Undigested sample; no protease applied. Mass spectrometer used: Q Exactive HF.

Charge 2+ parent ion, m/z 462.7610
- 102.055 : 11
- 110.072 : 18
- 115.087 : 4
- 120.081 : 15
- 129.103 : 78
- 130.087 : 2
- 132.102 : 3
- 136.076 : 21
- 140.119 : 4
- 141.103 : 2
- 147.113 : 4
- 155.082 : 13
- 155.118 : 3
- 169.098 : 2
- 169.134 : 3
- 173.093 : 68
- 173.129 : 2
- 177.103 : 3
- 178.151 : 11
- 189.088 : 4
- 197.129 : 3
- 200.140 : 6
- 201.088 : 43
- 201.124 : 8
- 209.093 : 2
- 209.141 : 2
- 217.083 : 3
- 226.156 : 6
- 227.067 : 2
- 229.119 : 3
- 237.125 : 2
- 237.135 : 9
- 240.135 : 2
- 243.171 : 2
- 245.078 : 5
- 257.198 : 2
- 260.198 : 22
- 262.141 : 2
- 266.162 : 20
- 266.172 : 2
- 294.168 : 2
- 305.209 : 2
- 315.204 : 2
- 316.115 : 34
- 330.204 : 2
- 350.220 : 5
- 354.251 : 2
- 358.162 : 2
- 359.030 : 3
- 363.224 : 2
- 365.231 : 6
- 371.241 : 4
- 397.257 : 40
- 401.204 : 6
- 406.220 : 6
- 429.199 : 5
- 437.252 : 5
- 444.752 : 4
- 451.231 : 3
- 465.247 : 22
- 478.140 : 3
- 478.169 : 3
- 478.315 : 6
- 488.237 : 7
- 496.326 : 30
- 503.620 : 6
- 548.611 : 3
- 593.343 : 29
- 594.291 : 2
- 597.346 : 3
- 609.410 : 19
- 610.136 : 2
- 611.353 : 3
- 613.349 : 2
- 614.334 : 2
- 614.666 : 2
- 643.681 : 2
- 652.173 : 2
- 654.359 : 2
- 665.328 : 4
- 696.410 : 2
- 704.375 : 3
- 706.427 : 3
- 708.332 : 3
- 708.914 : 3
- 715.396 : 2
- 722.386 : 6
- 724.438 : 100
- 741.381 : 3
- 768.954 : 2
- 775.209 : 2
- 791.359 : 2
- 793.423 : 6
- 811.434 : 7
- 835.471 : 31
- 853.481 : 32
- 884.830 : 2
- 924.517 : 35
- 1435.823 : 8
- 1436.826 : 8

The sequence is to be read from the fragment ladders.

In neutral form, the 2+ precursor at m/z 462.7610 has a mass of 923.507 Da.

From the C-terminus, the y series, with water plus one proton (19.018) as its origin:
y1 132.102: +113.084 = L/I
y2 260.198: +128.096 = K
y3 397.257: +137.059 = H
y4 496.326: +99.069 = V
y5 609.410: +113.084 = L/I
y6 724.438: +115.028 = D
y7 853.481: +129.043 = E
Difference between MH+ and the last y ion: 71.03 = A

We read the b series from the N-terminus, starting from a proton (1.007):
b2 201.088: +200.081 = a gap (could be A + E, or C + P, in either order)
b3 316.115: +115.027 = D
b4 429.199: +113.084 = L/I
b6 665.328: +236.129 = a gap (could be H + V, in either order)
b7 793.423: +128.095 = K
End of the b ladder to MH+ - H2O: 113.08 = L/I

The peptide comes out as AEDIVHKI, calculated mass 923.508 Da. Telling L from I takes more than these masses.

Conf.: 99%
Identified fragments:
724.438 y6
173.093 a2
201.088 b2
397.257 y3
924.517 prec
316.115 b3
853.481 y7
835.471 y7-H2O
496.326 y4
465.247 int(DIVH)
260.198 y2
266.162 int(HK)
609.410 y5
110.072 imm. H
102.055 imm. E
237.135 int(VH)
201.124 int(DI-CO)
365.231 int(VHK)
478.315 y4-H2O
401.204 a4
793.423 b7
245.078 int(ED)
429.199 b4
350.220 int(IVH)
665.328 b6
132.102 y1
706.427 y6-H2O
217.083 int(ED-CO)
229.119 int(DI)
227.067 int(ED-H2O)
209.141 int(VH-CO)
358.162 int(EDI)
243.171 y2-NH3
305.209 y5(2+)